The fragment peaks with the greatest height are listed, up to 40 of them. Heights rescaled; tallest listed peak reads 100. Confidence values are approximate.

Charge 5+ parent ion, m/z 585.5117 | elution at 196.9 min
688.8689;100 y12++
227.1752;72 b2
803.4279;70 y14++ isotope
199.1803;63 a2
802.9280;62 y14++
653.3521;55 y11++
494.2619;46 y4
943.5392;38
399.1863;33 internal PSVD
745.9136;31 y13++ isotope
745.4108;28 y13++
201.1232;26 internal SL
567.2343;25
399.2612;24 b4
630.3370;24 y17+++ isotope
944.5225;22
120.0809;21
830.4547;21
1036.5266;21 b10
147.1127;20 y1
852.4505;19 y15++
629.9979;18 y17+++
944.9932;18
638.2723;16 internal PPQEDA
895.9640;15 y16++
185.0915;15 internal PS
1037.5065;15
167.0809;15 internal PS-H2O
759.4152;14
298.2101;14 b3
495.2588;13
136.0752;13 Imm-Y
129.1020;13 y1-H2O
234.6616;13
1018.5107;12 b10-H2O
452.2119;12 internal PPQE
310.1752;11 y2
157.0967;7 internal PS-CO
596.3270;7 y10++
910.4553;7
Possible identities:
- ILATPPQEDAPSVDIANIRMPSLPSYK: 99%
Modified residues: none | Precursor mass error: +2.1 ppm | Bond coverage: 14 of 26 | Species: Homo sapiens | Neutral mass: 2922.522 Da

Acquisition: Source species: Homo sapiens. Experimental condition: material: colorectal tissue, microdissected cells (FFPE); clinical group: adenoma. Proteolysis was carried out with trypsin. The fragments were produced by HCD.